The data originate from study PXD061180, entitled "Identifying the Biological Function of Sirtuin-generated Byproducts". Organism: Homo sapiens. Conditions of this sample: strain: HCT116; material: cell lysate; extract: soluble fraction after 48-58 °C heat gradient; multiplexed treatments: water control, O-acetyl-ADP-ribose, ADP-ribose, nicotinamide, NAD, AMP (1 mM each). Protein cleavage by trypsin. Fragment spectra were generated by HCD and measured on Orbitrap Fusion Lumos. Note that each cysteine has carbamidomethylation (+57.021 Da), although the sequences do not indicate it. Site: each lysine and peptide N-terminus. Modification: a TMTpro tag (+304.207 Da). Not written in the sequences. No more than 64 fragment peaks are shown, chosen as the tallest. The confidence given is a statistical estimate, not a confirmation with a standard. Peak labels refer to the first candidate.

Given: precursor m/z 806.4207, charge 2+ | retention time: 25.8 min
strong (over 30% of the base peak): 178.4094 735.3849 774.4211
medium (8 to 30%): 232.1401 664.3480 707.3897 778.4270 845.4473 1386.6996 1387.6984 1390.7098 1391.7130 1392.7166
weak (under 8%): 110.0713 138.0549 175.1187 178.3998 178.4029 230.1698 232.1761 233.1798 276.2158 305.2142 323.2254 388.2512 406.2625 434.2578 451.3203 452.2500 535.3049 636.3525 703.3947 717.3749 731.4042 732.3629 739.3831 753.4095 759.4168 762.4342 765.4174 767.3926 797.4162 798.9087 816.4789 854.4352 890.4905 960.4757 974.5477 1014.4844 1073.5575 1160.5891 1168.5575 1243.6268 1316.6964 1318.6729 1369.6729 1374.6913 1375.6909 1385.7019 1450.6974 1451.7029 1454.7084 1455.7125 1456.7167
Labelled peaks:
y1 +R	175.1187
y2 +G	232.1401
y7	732.3629
y8 +I	845.4473
y9 +D	960.4757
y10 +L	1073.5575
y11 +S	1160.5891
b1 +M(ox)	452.2500
b4 +SLD	767.3926
b4-CH4SO	703.3947
b5-CH4SO	816.4789
b7-CH4SO	974.5477
b10-CH4SO	1316.6964
precursor-CH4SO++	774.4211
precursor-H2O++	797.4162
whole tag	305.2142
First choice: M(ox)SLDISAVQDGR [0.90]
Calculated monoisotopic mass: 1610.8259 Da | Backbone bonds with an ion: 7 of 11 | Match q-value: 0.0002 | Order not shown by the fragments: S6-D10